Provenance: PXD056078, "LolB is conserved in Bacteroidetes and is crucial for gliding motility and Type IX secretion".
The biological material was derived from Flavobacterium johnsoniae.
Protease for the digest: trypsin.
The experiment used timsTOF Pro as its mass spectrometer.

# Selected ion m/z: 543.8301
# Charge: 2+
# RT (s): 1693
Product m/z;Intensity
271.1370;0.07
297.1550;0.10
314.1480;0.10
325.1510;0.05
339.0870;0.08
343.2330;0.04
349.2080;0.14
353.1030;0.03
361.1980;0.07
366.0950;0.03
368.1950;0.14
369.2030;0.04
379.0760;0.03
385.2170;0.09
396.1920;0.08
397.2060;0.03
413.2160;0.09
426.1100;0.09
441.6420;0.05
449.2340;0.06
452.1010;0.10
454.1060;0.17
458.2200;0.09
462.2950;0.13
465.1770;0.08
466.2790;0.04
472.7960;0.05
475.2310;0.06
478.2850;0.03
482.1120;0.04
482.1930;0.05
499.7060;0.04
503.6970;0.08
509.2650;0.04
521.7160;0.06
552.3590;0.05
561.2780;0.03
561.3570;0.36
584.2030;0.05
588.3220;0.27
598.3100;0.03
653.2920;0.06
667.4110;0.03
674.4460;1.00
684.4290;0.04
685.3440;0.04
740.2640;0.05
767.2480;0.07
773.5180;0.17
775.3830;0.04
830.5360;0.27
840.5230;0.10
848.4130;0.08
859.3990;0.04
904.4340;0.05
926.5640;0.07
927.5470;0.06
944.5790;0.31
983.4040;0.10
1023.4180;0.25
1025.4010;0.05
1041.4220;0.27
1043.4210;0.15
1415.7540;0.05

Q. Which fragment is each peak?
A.
ion	m/z
b4	314.1480
y3	349.2080
b5-NH3	396.1920
b5	413.2160
y4	462.2950
y9++	472.7960
b6-NH3	509.2650
y5	561.3570
y6	674.4460
y7	773.5180
y8	830.5360
y9-H2O	926.5640
y9-NH3	927.5470
y9	944.5790

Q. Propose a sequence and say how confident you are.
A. AANGVIVITTK
Assignment confidence: 99%
Also possible: -

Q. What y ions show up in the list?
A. y3, y4, y5, y6, y7, y8 and y9.

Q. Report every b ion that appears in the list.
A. b4 and b5.

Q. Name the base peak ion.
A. The ion observed at m/z 674.4460 is y6. It represents the last 6 residues (IVITTK), charge 1+.

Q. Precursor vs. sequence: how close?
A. Calculated m/z 543.8295 implies an error of +1.1 ppm.